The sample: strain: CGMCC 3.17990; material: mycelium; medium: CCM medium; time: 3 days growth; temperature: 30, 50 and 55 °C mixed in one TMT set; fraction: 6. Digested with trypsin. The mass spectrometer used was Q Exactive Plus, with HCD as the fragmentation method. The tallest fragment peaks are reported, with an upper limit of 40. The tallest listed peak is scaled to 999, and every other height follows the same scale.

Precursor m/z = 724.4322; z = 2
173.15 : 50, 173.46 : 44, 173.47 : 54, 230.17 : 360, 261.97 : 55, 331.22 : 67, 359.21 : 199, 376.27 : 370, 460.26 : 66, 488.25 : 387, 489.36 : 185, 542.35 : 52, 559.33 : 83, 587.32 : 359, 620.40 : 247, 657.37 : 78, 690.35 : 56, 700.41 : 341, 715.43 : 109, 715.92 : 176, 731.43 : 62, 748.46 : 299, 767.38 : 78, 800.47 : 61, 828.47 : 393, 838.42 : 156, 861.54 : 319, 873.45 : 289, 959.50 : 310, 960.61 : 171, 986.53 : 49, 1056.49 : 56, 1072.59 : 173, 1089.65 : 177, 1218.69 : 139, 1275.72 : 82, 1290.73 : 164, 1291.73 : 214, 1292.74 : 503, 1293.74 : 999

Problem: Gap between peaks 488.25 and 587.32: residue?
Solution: Taking the difference yields 99.07, in agreement with valine (V), residue mass 99.07.

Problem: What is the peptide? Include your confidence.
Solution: (+229.16)-EEVLQMLK(+229.16) (confidence 99%)

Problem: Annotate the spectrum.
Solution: 230.17: intact tag, 331.22: a1, 359.21: b1, 376.27: y1, 460.26: a2, 488.25: b2, 489.36: y2, 559.33: a3, 587.32: b3, 620.40: y3, 700.41: b4, 715.43: p-H2O(2+), 715.92: p-NH3(2+), 731.43: y4-NH3, 748.46: y4, 800.47: a5, 828.47: b5, 861.54: y5, 959.50: b6, 960.61: y6, 1072.59: b7, 1089.65: y7

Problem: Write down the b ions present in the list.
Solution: b1, b2, b3, b4, b5, b6 and b7.

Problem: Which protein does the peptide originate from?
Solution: Rhodanese-like domain-containing protein (CTHT_0064090, G0SEK7, Chaetomium thermophilum), residues 38 to 45.